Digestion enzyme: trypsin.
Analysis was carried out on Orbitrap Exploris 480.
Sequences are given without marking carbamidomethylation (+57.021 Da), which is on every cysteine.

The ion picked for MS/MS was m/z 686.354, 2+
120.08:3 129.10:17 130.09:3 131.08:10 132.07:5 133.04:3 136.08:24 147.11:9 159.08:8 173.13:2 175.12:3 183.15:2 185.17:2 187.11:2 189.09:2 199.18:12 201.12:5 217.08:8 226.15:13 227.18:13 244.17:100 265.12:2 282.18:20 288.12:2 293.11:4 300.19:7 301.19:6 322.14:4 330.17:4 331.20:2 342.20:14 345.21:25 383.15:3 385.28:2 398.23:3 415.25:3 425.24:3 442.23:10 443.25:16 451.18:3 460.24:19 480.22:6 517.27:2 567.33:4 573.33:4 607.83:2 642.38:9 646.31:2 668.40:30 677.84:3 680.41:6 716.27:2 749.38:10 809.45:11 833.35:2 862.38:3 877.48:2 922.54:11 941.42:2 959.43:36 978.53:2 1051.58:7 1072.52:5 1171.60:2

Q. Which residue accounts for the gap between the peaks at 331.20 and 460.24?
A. Peak-to-peak difference 129.04; matches glutamate (E), residue mass 129.04.

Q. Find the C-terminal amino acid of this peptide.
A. K = lysine.

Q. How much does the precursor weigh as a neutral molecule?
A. Using (m/z − 1.00728) × 2, the mass is 1370.693 Da.

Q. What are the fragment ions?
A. 147.11 [y1 +K], 244.17 [y2 +P], 331.20 [y3 +S], 460.24 [y4 +E], 646.31 [y6 +EG], 862.38 [y8 +SE], 959.43 [y9 +P], 480.22 [y9^2+], 1072.52 [y10 +L], 201.12 [b2 +LS], 300.19 [b3 +V], 129.10 [y1-H2O], 130.09 [y1-NH3], 226.15 [y2-H2O], 442.23 [y4-H2O], 941.42 [y9-H2O], 282.18 [b3-H2O], 173.13 [a2], 677.84 [prec-NH3^2+], 187.11 [int(SV)], 189.09 [int(SE-CO)], 217.08 [int(SE)]

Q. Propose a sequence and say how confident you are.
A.
* LSVLPSEEGESPK, probability 99%

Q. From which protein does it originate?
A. Fibronectin (fn1b, A0A8C4NUH6), residues 1116 to 1128.